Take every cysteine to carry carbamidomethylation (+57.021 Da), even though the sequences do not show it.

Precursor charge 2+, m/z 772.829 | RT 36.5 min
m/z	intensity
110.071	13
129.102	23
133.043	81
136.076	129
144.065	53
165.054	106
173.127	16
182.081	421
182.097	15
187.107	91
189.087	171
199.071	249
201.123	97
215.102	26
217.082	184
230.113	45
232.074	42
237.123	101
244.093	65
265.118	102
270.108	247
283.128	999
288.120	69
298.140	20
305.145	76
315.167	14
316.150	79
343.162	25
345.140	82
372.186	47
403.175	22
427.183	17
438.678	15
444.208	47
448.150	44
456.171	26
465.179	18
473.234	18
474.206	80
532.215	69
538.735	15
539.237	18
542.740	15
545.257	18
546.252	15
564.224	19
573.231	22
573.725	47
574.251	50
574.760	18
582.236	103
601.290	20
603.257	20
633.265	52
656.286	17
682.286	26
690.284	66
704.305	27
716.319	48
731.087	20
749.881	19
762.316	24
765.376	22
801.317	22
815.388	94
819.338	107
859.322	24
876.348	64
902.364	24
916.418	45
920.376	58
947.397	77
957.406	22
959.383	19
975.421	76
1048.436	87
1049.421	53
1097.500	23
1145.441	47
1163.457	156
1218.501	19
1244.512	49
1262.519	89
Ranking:
- DTACK[+114.0429]ETQDVTY [99%]
Mods: a diglycine remnant of ubiquitin on K5
Calculated monoisotopic mass: 1543.6461 Da
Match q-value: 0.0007
Protein match: Leukocyte immunoglobulin-like receptor subfamily B member 4A (Lilrb4a, Q64281)
Taxon: Mus musculus
Precursor neutral mass: 1543.643 Da
Interpreted peaks:
m/z 182.081: y1 +Y
m/z 283.128: y2 +T
m/z 1097.500: y8
m/z 217.082: b2 +DT
m/z 288.120: b3 +A
m/z 448.150: b4 +C
m/z 690.284: b5 +K[+114.0429]
m/z 819.338: b6 +E
m/z 920.376: b7 +T
m/z 1048.436: b8 +Q
m/z 1163.457: b9 +D
m/z 582.236: b9++
m/z 1262.519: b10 +V
m/z 682.286: b11++ +T
m/z 265.118: y2-H2O
m/z 656.286: y10-NH3++
m/z 199.071: b2-H2O
m/z 270.108: b3-H2O
m/z 801.317: b6-H2O
m/z 902.364: b7-H2O
m/z 1145.441: b9-H2O
m/z 573.231: b9-H2O++
m/z 573.725: b9-NH3++
m/z 1244.512: b10-H2O
m/z 189.087: a2
m/z 173.127: int VT-CO
m/z 187.107: int DV-CO
m/z 201.123: int VT
m/z 215.102: int DV
m/z 230.113: int TQ
m/z 232.074: int AC
m/z 244.093: int QD
m/z 298.140: int DVT-H2O
m/z 316.150: int DVT
m/z 343.162: int QDV
m/z 345.140: int TQD
m/z 372.186: int K[+114.0429]E
m/z 403.175: int CK[+114.0429]
m/z 444.208: int TQDV
m/z 473.234: int K[+114.0429]ET
m/z 532.215: int CK[+114.0429]E
m/z 601.290: int K[+114.0429]ETQ
m/z 603.257: int ACK[+114.0429]E
m/z 633.265: int CK[+114.0429]ET
m/z 133.043: imm. C(cam)
m/z 136.076: imm. Y

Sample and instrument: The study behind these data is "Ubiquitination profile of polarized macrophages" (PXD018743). Sample species: Mus musculus. Experimental condition: material: macrophages; treatment: lipopolysaccharide; extract: K-ε-GG ubiquitin remnant peptide enrichment. Protein digestion was performed with trypsin. Instrument = Q Exactive; fragmentation = HCD.